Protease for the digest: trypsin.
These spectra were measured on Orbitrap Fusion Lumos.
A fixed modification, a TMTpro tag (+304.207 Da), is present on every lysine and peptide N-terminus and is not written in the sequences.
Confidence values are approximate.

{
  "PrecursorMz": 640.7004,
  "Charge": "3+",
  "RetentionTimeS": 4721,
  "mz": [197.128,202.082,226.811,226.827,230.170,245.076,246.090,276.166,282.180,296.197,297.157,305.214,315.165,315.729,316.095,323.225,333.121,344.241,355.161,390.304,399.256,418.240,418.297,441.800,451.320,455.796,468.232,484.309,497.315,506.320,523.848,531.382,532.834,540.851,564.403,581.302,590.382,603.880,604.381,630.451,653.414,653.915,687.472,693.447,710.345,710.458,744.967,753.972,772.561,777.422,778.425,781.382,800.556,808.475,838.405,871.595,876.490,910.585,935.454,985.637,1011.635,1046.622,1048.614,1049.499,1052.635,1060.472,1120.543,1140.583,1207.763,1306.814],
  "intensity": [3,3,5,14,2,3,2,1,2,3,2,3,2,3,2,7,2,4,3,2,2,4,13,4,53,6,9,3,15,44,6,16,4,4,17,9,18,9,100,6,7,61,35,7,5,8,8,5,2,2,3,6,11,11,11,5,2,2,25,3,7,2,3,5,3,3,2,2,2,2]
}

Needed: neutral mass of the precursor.
1919.079 Da, calculated as (m/z − 1.00728) × 3.

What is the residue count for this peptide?
Length: 16 residues.

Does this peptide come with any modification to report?
Negative.

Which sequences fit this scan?
LIVGLANPGAEYAATR (firm)

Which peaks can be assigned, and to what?
y2 276.166
whole tag 305.214
internal PGAE 355.161
a1 390.304
y4 418.240
b1 418.297
y9++ 468.232
b2 531.382
y5 581.302
b3 630.451
b4 687.472
y6 710.345
a5 772.561
y7 781.382
b5 800.556
y8 838.405
b6 871.595
y9 935.454
b7 985.637
y10 1049.499
y11 1120.543

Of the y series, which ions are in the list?
y2, y4, y5, y6, y7, y8, y9, y10 and y11.